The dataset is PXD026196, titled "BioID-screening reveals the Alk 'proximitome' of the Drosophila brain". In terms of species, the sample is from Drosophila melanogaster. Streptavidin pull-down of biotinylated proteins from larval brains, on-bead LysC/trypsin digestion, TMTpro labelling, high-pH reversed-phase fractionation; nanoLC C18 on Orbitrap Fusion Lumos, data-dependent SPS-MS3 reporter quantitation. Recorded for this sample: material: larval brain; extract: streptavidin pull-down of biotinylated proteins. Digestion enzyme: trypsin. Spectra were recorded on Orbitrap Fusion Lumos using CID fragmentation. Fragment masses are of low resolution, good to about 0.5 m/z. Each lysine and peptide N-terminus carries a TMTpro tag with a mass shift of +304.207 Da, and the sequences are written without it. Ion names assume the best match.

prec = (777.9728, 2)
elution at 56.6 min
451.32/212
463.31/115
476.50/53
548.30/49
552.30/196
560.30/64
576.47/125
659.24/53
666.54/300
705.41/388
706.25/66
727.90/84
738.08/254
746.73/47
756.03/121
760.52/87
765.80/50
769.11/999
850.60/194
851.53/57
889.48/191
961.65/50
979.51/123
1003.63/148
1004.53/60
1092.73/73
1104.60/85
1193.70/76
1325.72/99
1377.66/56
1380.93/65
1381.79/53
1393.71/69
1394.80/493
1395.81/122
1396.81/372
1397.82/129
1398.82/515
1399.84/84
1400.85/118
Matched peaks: y1 = 451.32 | y2 = 552.30 | y3 = 666.54 | y5 = 850.60 | y6 = 979.51 | y7 = 1092.73 | y8 = 1193.70 | b2 = 463.31 | b3 = 576.47 | b4 = 705.41 | b6 = 889.48 | b7 = 1003.63 | b8 = 1104.60 | y6-18 = 961.65 | a3 = 548.30 | parent-18^2 = 769.11 | b4 13C = 706.25 | y5 13C = 851.53 | b7 13C = 1004.53
Shortlist:
* GTLEALNTK - high
Chemical formula: C56[13C]14H121N13[15N]4O21; Theoretical neutral mass: 1553.9274 Da; Mass error: +2.3 ppm; Explained intensity: 54%; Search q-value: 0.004; Protein: Protein 4.1 homolog (cora, Q9V8R9); Protein's organism: Drosophila melanogaster; Observed mass: 1553.931 Da; Residues whose order the peaks leave open: A5-L6